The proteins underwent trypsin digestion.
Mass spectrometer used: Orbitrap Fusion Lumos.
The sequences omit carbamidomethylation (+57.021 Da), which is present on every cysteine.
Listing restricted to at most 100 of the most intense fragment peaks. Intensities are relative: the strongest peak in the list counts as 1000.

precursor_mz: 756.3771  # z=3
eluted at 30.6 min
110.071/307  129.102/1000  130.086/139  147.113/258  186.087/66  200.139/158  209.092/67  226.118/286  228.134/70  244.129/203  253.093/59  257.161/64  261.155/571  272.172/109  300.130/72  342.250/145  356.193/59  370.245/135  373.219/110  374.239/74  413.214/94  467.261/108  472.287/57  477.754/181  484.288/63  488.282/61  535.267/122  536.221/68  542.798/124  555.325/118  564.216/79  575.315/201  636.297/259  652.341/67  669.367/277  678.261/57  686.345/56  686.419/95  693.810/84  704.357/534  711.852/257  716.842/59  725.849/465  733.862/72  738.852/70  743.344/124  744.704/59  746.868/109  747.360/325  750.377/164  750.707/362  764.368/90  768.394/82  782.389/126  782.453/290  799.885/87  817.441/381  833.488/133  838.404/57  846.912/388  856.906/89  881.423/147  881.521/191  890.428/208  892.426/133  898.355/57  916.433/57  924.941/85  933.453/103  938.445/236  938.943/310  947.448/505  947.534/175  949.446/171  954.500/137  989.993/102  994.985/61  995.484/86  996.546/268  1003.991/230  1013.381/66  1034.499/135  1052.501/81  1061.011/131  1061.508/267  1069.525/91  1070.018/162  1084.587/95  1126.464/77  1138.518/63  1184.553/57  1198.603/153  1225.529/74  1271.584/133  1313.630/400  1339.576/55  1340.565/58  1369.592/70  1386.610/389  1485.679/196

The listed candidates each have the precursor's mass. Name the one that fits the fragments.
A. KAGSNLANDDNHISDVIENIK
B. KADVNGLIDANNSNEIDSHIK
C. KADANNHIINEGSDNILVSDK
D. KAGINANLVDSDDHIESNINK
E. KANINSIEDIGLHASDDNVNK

It is D, KAGINANLVDSDDHIESNINK. b and y ions matched in the spectrum: 8 for A, 7 for B, 5 for C, 42 for D and 7 for E.

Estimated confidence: firm, 99%
Matched peaks: immonium H at 110.071, y1-H2O at 129.102, y1-NH3 at 130.086, y1 at 147.113, internal NA at 186.087, b2 at 200.139, internal IN at 228.134, y2-NH3 at 244.129, internal DH at 253.093, b3 at 257.161, y2 at 261.155, internal NAN at 300.130, a4 at 342.250, internal AGIN at 356.193, b4 at 370.245, y3 at 374.239, internal INAN at 413.214, b5-NH3 at 467.261, y8 2+ at 477.754, b5 at 484.288, y4 at 488.282, y9 2+ at 535.267, b6 at 555.325, y5 at 575.315, y11 2+ at 636.297, b7-NH3 at 652.341, b7 at 669.367, y6-H2O at 686.345, y12 2+ at 693.810, y6 at 704.357, b14-H2O 2+ at 716.842, b14 2+ at 725.849, y13 2+ at 743.344, precursor-H2O 3+ at 750.377, precursor-NH3 3+ at 750.707, b15 2+ at 782.389, b8 at 782.453, y14 2+ at 799.885, y7 at 817.441, b16-NH3 2+ at 838.404, b16 2+ at 846.912, y15 2+ at 856.906, b17-H2O 2+ at 881.423, b9 at 881.521, b17 2+ at 890.428, y16 2+ at 892.426, b18-H2O 2+ at 938.445, b18-NH3 2+ at 938.943, b18 2+ at 947.448, y17 2+ at 949.446, y8 at 954.500, b19-H2O 2+ at 994.985, b19-NH3 2+ at 995.484, b10 at 996.546, b19 2+ at 1003.991, y19 2+ at 1034.499, y9-NH3 at 1052.501, b20 2+ at 1061.011, y20-NH3 2+ at 1061.508, y9 at 1069.525, y20 2+ at 1070.018, y10 at 1184.553, b12 at 1198.603, y11 at 1271.584, b13 at 1313.630, y12-NH3 at 1369.592, y12 at 1386.610, y13 at 1485.679